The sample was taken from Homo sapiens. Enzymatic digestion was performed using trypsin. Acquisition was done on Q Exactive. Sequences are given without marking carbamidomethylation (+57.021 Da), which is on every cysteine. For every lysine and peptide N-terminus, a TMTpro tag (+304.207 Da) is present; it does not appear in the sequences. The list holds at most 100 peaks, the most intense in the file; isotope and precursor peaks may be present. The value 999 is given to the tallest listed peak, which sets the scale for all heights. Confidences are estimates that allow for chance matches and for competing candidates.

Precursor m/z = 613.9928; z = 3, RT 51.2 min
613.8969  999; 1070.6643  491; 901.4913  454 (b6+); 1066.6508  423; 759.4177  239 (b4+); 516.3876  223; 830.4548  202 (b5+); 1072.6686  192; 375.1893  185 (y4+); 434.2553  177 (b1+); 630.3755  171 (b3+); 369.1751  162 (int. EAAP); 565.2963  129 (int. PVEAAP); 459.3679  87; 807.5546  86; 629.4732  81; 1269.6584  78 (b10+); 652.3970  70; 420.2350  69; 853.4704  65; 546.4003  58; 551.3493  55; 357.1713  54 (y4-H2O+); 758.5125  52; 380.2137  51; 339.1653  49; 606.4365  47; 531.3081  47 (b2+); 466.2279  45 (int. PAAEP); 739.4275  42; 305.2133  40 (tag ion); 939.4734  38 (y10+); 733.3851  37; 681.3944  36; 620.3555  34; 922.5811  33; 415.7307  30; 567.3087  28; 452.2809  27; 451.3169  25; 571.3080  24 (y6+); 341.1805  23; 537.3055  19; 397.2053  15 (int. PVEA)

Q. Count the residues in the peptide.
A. The peptide has 16 residues.

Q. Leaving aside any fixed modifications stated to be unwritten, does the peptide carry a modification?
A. No, nothing to report.

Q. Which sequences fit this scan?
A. EPVEAAPAAEPVPAST (confidence 99%)

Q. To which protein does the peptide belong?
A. ATP-dependent Clp protease proteolytic subunit, mitochondrial (CLPP, Q16740), residues 262 to 277.

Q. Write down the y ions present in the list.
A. y4, y6 and y10.

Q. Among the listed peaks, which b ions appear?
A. b1, b2, b3, b4, b5, b6 and b10.